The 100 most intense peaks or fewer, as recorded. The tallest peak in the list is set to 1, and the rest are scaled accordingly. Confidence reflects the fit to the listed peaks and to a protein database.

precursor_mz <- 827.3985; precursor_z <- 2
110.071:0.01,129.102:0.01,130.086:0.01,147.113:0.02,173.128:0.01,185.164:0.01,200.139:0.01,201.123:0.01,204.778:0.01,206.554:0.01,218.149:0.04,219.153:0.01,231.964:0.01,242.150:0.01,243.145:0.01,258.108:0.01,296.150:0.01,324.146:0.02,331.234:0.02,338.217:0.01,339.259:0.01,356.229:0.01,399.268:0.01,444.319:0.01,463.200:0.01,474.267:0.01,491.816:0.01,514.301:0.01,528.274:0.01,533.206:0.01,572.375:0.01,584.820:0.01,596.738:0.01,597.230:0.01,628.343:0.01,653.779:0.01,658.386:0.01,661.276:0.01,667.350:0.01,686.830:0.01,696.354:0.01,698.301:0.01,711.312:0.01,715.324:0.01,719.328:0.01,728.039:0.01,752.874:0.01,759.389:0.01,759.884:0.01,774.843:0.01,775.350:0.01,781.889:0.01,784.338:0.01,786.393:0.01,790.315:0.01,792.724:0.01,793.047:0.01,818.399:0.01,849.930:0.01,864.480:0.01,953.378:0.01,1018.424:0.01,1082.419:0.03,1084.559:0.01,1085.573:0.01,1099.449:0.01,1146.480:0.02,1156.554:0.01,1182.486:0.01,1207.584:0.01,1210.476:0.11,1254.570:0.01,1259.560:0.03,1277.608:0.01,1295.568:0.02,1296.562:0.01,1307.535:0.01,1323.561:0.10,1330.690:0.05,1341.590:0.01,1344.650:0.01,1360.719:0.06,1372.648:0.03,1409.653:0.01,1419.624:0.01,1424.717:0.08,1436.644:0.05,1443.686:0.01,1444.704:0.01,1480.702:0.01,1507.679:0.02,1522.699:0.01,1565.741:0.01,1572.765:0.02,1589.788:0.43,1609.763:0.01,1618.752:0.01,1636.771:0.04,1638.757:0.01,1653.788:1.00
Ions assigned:
147.113 y1 +K
218.149 y2 +A
331.234 y3 +I
444.319 y4 +L
572.375 y5 +Q
864.480 y7 +YE
1424.717 y11
661.276 b5
790.315 b6 +E
953.378 b7 +Y
1082.419 b8 +E
1210.476 b9 +Q
1323.561 b10 +L
1436.644 b11 +I
1507.679 b12 +A
129.102 y1-H2O
130.086 y1-NH3
200.139 y2-H2O
201.123 y2-NH3
1360.719 y11-CH4SO
1018.424 b8-CH4SO
1146.480 b9-CH4SO
596.738 b9-H2O 2+
597.230 b9-NH3 2+
1259.560 b10-CH4SO
1372.648 b11-CH4SO
1419.624 b11-NH3
1443.686 b12-CH4SO
1182.486 a9
1295.568 a10
818.399 p-H2O 2+
1653.788 p
219.153 y2 13C
1296.562 a10 13C
Peptide: NDM[Oxidation]RQEYEQLIAK
Confidence: 99%
Modified residues: oxidation on M3
Mass error: -0.2 ppm
Cleavages seen: 9 of 12
Source protein: Keratin, type I cytoskeletal 9 (KRT9, P35527)
Protein positions: 324-336
Cleavage: one end was not made by the enzyme
Order taken from the database: N1-D2, M3-Q5

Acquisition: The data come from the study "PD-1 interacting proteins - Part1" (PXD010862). organism=Mus musculus. The sample: material: CD4+ effector T cells; extract: Strep-Tactin affinity purification of PD-1 complexes. The protease here was trypsin. Measurements were performed with Orbitrap Fusion Lumos as the instrument. Fragment peaks have been charge-reduced to 1+ wherever their charge could be determined.